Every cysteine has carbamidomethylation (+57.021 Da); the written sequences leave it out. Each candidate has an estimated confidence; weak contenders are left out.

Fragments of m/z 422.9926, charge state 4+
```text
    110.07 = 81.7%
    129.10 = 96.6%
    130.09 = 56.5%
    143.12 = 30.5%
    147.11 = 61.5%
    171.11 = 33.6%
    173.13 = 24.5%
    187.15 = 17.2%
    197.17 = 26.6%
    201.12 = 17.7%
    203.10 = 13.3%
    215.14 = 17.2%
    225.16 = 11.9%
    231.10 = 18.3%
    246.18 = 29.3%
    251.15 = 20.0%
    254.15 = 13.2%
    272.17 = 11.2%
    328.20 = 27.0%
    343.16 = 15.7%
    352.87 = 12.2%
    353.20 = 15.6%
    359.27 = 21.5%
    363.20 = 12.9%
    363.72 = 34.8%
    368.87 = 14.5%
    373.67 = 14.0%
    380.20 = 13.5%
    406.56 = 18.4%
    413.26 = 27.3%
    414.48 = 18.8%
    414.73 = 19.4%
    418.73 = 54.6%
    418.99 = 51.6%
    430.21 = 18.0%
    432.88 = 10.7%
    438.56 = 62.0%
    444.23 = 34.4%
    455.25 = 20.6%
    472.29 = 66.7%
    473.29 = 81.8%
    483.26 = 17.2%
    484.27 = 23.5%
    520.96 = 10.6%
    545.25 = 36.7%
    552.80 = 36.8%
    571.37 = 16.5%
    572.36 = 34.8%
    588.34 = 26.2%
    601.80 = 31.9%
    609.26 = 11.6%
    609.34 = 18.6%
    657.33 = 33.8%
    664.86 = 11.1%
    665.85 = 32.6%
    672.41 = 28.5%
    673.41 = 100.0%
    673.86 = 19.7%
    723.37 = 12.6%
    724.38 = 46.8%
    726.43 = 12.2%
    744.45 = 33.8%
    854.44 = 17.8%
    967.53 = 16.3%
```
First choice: KLTELHLEHNDLVK (99%)
Formula: C75H125N21O23 | Calculated mass: 1687.9257 Da | Matched intensity: 49% | Bonds covered: 12 of 13 | Species: Homo sapiens | Neutral mass: 1687.941 Da | Stretches of unproven order: N10-D11
Peaks accounted for:
```text
    110.07 = 81.7% imm. H
    129.10 = 96.6% y1-H2O
    130.09 = 56.5% y1-NH3
    143.12 = 30.5% ?
    147.11 = 61.5% y1
    171.11 = 33.6% ?
    173.13 = 24.5% ?
    187.15 = 17.2% ?
    197.17 = 26.6% ?
    201.12 = 17.7% ?
    203.10 = 13.3% ?
    215.14 = 17.2% ?
    225.16 = 11.9% b2-NH3
    231.10 = 18.3% ?
    246.18 = 29.3% y2
    251.15 = 20.0% ?
    254.15 = 13.2% ?
    272.17 = 11.2% ?
    328.20 = 27.0% ?
    343.16 = 15.7% int NDL
    352.87 = 12.2% ?
    353.20 = 15.6% b6-NH3^2
    359.27 = 21.5% y3
    363.20 = 12.9% y6^2
    363.72 = 34.8% ?
    368.87 = 14.5% y9^3
    373.67 = 14.0% ?
    380.20 = 13.5% int ELH
    406.56 = 18.4% y10^3
    413.26 = 27.3% ?
    414.48 = 18.8% ?
    414.73 = 19.4% ?
    418.73 = 54.6% p-NH3^4
    418.99 = 51.6% p-NH3^4 iso1
    430.21 = 18.0% ?
    432.88 = 10.7% ?
    438.56 = 62.0% ?
    444.23 = 34.4% b11^3
    455.25 = 20.6% b4-NH3
    472.29 = 66.7% ?
    473.29 = 81.8% ?
    483.26 = 17.2% y12^3
    484.27 = 23.5% y8^2
    520.96 = 10.6% y13^3
    545.25 = 36.7% ?
    552.80 = 36.8% y9^2
    571.37 = 16.5% ?
    572.36 = 34.8% ?
    588.34 = 26.2% y5
    601.80 = 31.9% ?
    609.26 = 11.6% ?
    609.34 = 18.6% y10^2
    657.33 = 33.8% b11-NH3^2
    664.86 = 11.1% y11-H2O^2
    665.85 = 32.6% b11^2
    672.41 = 28.5% ?
    673.41 = 100.0% ?
    673.86 = 19.7% y11^2
    723.37 = 12.6% ?
    724.38 = 46.8% y12^2
    726.43 = 12.2% ?
    744.45 = 33.8% ?
    854.44 = 17.8% y7
    967.53 = 16.3% y8
```

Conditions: The sample was sourced from Homo sapiens. The experiment used HCD for fragmentation.